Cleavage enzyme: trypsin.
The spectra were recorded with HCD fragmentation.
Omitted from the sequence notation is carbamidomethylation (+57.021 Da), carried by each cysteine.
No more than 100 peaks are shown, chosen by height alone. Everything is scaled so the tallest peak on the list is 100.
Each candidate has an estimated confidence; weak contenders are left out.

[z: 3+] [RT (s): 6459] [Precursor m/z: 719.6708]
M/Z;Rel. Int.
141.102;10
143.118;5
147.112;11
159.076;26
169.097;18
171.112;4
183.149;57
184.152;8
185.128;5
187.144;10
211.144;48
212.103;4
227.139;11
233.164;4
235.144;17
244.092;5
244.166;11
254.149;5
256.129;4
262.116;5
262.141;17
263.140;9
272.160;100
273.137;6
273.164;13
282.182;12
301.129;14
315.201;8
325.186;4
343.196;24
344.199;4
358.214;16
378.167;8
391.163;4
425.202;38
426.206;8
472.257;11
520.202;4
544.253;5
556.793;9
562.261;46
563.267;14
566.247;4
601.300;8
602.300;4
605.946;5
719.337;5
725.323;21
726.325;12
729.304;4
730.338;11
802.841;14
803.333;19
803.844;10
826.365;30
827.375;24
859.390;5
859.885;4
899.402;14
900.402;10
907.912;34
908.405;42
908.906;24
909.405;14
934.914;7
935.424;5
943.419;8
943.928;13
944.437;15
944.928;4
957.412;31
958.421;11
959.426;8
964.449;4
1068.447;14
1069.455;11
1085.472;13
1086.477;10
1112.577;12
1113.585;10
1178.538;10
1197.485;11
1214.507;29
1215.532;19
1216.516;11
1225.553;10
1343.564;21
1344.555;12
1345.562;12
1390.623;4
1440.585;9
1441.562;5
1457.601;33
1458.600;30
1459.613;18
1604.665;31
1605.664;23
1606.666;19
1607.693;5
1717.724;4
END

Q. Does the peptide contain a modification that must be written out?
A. No, nothing to report.

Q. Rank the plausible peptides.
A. {"TGIAPLFNEEQMTYHYDK": "99%"}

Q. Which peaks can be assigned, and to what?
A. 141.102 [int(AP-CO)] | 143.118 [int(GI-CO)] | 147.112 [y(1)] | 159.076 [b(2)] | 169.097 [int(AP)] | 171.112 [int(GI)] | 183.149 [int(PL-CO)] | 184.152 [int(PL-CO) 13C] | 185.128 [int(IA)] | 211.144 [int(PL)] | 244.092 [int(NE)] | 244.166 [a(3)] | 254.149 [b(3)-H2O] | 262.116 [int(FN)] | 262.141 [y(2)] | 272.160 [b(3)] | 273.164 [b(3) 13C] | 282.182 [int(IAP)] | 301.129 [int(YH)] | 315.201 [a(4)] | 325.186 [b(4)-H2O] | 343.196 [b(4)] | 344.199 [b(4) 13C] | 358.214 [int(PLF)] | 391.163 [int(FNE)] | 425.202 [y(3)] | 426.206 [y(3) 13C] | 472.257 [int(PLFN)] | 520.202 [int(FNEE)] | 544.253 [y(4)-H2O] | 562.261 [y(4)] | 563.267 [y(4) 13C] | 601.300 [int(PLFNE)] | 602.300 [int(PLFNE) 13C] | 725.323 [y(5)] | 726.325 [y(5) 13C] | 729.304 [y(11)^2+] | 730.338 [int(PLFNEE)] | 802.841 [y(12)^2+] | 826.365 [y(6)] | 827.375 [y(6) 13C] | 859.390 [y(13)^2+] | 859.885 [y(13)^2+ 13C] | 899.402 [y(14)-NH3^2+] | 907.912 [y(14)^2+] | 908.405 [y(14)^2+ 13C] | 908.906 [y(14)^2+ 13C2] | 909.405 [y(14)^2+ 13C3] | 934.914 [y(15)-NH3^2+] | 943.419 [y(15)^2+] | 943.928 [y(15)^2+ 13C] | 944.437 [y(15)^2+ 13C2] | 957.412 [y(7)] | 958.421 [y(7) 13C] | 959.426 [y(7) 13C2] | 1068.447 [y(8)-NH3] | 1069.455 [y(8)-NH3 13C] | 1085.472 [y(8)] | 1086.477 [y(8) 13C] | 1197.485 [y(9)-NH3] | 1214.507 [y(9)] | 1343.564 [y(10)] | 1440.585 [y(11)-NH3] | 1457.601 [y(11)] | 1458.600 [y(11) 13C] | 1459.613 [y(11) 13C2] | 1604.665 [y(12)] | 1605.664 [y(12) 13C] | 1606.666 [y(12) 13C2] | 1717.724 [y(13)]

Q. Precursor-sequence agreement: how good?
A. Taking 719.6701 as the calculated m/z, the error equals +1.0 ppm.

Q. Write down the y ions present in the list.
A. y1, y2, y3, y4, y5, y6, y7, y8, y9, y10, y11, y12, y13, y14 and y15.